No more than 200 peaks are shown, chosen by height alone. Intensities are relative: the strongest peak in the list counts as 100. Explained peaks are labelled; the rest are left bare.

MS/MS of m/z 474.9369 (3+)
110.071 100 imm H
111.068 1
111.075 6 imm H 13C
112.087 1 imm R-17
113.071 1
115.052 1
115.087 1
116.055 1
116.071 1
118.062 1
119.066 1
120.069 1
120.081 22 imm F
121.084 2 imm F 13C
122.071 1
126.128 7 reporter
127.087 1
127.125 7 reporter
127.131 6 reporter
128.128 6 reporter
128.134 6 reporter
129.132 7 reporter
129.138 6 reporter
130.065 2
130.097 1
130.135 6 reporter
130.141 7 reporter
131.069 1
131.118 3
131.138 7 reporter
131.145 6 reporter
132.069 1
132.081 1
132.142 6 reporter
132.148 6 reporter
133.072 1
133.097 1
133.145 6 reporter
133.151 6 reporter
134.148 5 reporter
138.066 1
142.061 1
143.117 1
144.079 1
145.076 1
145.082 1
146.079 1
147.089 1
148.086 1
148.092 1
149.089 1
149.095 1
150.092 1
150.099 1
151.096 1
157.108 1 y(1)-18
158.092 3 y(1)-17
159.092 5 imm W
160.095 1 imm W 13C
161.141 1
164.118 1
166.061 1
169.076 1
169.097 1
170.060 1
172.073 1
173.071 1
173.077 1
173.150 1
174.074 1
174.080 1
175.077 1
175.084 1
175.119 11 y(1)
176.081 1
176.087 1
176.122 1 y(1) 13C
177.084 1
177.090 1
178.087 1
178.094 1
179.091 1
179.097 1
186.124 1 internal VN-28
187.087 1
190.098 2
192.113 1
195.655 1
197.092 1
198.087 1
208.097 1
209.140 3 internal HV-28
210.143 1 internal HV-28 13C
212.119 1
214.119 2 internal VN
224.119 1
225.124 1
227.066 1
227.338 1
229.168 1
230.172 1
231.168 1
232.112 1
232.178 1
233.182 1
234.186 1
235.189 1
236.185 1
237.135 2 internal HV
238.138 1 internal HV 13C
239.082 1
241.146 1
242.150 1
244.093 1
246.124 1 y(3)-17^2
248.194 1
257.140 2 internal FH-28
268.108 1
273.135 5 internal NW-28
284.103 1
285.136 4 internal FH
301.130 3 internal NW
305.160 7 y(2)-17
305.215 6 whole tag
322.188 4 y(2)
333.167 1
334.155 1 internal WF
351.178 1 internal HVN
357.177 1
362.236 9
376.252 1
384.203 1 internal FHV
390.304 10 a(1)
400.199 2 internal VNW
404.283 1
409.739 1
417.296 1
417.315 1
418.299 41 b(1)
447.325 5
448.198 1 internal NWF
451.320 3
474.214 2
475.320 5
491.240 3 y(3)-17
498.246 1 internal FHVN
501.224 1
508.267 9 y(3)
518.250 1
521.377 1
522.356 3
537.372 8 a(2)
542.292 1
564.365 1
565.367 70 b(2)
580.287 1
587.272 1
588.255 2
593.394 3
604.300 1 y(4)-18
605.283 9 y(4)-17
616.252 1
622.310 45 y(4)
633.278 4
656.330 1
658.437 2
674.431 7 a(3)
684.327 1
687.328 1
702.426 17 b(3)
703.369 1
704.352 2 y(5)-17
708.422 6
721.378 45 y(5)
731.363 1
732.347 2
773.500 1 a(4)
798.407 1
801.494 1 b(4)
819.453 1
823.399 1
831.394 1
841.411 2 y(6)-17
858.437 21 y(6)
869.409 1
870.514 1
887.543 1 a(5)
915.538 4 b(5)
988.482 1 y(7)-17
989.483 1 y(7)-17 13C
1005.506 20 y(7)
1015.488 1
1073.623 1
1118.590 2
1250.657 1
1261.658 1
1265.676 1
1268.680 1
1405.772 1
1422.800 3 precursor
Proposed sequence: (+304.21)-IFHVNWFR
P(correct): 0.99
Mods: a TMTpro tag on the N-terminus; Formula: C64[13C]7H100N16[15N]2O13; Calculated monoisotopic mass: 1421.7893 Da; Mass error: -0.3 ppm; Intensity explained: 85%; Observed mass: 1421.789 Da; Order not shown by the fragments: none

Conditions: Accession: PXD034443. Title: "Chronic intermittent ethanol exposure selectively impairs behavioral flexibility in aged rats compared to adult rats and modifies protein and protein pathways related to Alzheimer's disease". The sample was obtained from Rattus norvegicus. The peptides result from digestion with trypsin. The data come from Q Exactive HF.